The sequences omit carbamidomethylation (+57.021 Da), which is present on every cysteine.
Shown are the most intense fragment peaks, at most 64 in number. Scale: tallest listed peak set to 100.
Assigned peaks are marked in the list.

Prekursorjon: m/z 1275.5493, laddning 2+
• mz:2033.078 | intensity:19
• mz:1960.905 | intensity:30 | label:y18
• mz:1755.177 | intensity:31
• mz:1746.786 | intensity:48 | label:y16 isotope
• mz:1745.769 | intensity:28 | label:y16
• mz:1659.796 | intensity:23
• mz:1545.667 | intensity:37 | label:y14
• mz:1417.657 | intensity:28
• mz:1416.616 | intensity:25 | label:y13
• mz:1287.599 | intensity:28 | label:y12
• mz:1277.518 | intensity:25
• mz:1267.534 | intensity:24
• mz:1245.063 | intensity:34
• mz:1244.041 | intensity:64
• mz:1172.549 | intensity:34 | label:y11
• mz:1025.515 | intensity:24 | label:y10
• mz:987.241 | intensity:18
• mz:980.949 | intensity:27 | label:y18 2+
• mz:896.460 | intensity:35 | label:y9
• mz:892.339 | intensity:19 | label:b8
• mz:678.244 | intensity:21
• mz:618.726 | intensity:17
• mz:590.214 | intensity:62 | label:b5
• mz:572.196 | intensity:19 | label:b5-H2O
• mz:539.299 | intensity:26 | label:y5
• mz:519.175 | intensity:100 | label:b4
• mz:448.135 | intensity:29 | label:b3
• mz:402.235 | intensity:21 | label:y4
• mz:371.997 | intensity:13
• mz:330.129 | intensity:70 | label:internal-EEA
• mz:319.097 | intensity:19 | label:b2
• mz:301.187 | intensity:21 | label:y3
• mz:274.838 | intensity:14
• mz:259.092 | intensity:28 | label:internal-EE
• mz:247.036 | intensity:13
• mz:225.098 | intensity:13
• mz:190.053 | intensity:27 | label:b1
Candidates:
- [+42.0106]-M[+15.9949]EEAASQSLEEDFEGQATHTGPK 0.99
Molecular formula: C105H160N28O44S | Calculated mass: 2549.0864 Da | Matched intensity: 68% | Bonds covered: 16 of 22 | Protein: Phosducin (Pdc, Q9QW08) | Protein's organism: Mus musculus | Residues the ladder does not order: S6-Q7, G15-T18, G21-K23

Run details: Source species: Mus musculus. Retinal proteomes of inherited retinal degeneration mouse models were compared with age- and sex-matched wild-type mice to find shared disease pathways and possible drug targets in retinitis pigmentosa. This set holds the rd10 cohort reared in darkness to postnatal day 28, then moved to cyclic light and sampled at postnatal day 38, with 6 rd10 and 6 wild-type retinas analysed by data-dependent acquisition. Recorded for this sample: material: retina; genotype: wild type; health: healthy; time: postnatal day 38; setting: dark rearing to postnatal day 28, then cyclic light rearing for 9 days; sex: male. The protease used was trypsin. The instrument in this experiment was Q Exactive; ions were fragmented by HCD.